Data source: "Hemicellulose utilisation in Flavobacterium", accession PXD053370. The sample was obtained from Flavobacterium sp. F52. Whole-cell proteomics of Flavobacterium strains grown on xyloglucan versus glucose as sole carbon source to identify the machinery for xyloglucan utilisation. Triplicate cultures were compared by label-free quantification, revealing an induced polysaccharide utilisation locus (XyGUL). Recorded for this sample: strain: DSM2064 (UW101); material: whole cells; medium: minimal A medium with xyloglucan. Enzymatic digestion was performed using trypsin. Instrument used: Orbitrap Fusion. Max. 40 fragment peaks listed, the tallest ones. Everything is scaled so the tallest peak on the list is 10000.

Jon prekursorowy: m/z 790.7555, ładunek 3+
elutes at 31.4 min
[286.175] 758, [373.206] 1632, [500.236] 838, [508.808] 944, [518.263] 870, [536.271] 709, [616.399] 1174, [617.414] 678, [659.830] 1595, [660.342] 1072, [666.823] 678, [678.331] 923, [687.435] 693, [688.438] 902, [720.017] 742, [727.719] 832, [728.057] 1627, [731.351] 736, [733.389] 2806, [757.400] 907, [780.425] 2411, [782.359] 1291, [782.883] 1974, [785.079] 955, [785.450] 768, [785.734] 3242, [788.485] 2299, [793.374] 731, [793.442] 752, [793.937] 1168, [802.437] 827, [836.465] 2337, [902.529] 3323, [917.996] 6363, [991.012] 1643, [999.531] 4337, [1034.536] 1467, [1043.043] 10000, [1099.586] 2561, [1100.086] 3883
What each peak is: 1043.04 -> y18(2+) | 918.00 -> y16(2+) | 999.53 -> y17(2+) | 1100.09 -> y19(2+) 13C | 902.53 -> y8 | 733.39 -> y19(3+) | 1099.59 -> y19(2+) | 836.47 -> y15(2+) | 788.49 -> y7 | 782.88 -> b14-18(2+) | 991.01 -> y17-17(2+) | 373.21 -> b4 | 1034.54 -> y18-17(2+) | 616.40 -> y5 | 785.08 -> precursor-17(3+) | 678.33 -> b12(2+) | 518.26 -> b5-18 | 286.18 -> b3 | 536.27 -> b5 | 687.44 -> y6
Candidates, best first:
  TAISYYLNKGDEINTAEIVKK [99%]
Modified residues: none | Precursor error: -1.3 ppm | Explained intensity: 69% | Bond coverage: 10 of 20 | Protein: D-alanine--D-alanine ligase (ddl, A0A444VTY9) | Location: 140-160 | Precursor neutral mass: 2369.245 Da